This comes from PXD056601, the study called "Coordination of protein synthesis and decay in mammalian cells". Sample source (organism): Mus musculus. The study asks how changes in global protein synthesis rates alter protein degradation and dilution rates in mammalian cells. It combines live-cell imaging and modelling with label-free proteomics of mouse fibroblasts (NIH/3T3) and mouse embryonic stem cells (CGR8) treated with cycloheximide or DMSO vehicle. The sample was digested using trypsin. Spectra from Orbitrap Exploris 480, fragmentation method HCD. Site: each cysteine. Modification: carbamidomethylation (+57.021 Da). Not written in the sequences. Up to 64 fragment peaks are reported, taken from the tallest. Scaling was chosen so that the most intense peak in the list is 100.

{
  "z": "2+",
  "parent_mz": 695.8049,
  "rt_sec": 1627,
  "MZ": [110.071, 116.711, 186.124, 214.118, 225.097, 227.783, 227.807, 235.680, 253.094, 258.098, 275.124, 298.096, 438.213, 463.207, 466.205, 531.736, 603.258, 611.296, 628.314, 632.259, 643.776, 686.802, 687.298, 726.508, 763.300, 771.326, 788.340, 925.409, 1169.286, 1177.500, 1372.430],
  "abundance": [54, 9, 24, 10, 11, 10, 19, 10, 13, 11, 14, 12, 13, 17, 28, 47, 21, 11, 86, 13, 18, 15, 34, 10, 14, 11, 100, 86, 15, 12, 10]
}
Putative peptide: NVDHHCPQNNR 99%
Monoisotopic mass: 1389.5956 Da; Error: -0.3 ppm; Share of listed intensity explained: 83%; Backbone bonds with an ion: 5 of 10; From protein: Guanine nucleotide-binding protein-like 3-like protein (Gnl3l, Q6PGG6); Location: 498-508; Taxon: Mus musculus; Stretches of unproven order: N1-V2, P7-R11
Peak labels: 110.071: H immonium, 186.124: a_2, 214.118: b_2, 225.097: int. DH-CO, 253.094: int. DH, 275.124: int. HH, 298.096: int. HC, 438.213: a_4, 463.207: y_7++, 466.205: b_4, 531.736: y_8++, 603.258: b_5, 611.296: y_5-NH3, 628.314: y_5, 686.802: parent-H2O++, 687.298: parent-NH3++, 763.300: b_6, 771.326: y_6-NH3, 788.340: y_6, 925.409: y_7, 1177.500: y_9